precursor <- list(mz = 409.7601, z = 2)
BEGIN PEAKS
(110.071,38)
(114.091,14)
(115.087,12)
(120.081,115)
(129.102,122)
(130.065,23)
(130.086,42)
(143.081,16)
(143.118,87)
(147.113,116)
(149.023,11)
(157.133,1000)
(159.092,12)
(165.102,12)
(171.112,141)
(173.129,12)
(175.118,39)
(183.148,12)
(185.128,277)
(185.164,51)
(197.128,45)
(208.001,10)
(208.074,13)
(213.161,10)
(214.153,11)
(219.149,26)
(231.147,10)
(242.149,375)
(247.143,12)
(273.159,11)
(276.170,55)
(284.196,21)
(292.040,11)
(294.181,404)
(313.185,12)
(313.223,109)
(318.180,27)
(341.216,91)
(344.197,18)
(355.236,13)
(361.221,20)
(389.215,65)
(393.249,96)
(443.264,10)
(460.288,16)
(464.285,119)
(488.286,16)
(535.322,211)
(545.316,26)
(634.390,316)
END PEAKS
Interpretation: AIVAAVFK (confident)
Mods: none; Calculated mass: 817.5062 Da; Precursor mass error: -0.6 ppm; Intensity explained: 88%; Bond coverage: 6 of 7
Annotation: 147.113 = y1 | 294.181 = y2 | 393.249 = y3 | 464.285 = y4 | 535.322 = y5 | 634.390 = y6 | 185.128 = b2 | 284.196 = b3 | 355.236 = b4 | 129.102 = y1-H2O | 130.086 = y1-NH3 | 276.170 = y2-H2O | 157.133 = a2 | 115.087 = internal AA-CO | 143.081 = internal AA | 143.118 = internal VA-CO | 171.112 = internal VA | 185.164 = internal IV-CO | 213.161 = internal IV | 219.149 = internal VF-CO | 242.149 = internal VAA | 247.143 = internal VF | 318.180 = internal AVF | 341.216 = internal VAAV | 389.215 = internal AAVF | 120.081 = imm F

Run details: Digest: trypsin. Instrument = Q Exactive; fragmentation = HCD.